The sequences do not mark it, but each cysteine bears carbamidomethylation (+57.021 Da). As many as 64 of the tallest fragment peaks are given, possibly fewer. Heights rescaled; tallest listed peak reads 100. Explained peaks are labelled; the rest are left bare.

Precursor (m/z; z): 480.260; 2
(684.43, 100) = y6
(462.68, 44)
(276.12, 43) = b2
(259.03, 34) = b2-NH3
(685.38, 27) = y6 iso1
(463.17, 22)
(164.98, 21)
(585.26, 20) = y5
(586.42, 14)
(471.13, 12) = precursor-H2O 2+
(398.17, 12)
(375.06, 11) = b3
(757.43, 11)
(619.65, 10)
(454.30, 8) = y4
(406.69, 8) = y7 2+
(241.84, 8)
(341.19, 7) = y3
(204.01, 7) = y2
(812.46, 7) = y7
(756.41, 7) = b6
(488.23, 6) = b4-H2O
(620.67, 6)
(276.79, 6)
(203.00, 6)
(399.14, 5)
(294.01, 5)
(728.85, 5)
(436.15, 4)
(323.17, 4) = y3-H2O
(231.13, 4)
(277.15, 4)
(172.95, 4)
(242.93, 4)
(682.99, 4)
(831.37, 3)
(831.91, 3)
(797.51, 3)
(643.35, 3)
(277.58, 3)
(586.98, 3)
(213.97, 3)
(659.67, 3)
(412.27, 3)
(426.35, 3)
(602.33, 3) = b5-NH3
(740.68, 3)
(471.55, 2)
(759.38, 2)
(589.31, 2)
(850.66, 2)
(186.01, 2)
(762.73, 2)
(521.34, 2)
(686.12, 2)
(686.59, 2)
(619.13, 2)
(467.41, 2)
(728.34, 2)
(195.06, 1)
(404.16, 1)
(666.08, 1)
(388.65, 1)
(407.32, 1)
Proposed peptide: FQVMLHGK
Reliability: confident
Competing matches: none found
Modifications: none; Formula: C44H70N12O10S; Monoisotopic mass: 958.5059 Da; Precursor neutral mass: 958.505 Da; Stretches of unproven order: G7-K8

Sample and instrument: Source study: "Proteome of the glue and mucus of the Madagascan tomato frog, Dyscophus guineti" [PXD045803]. The sample under study is from Dyscophus guineti. Conditions of this sample: time: adult. The proteins had been digested by trypsin. Instrument for these spectra: Q Exactive. The fragment scans are low resolution (about ±0.5 m/z).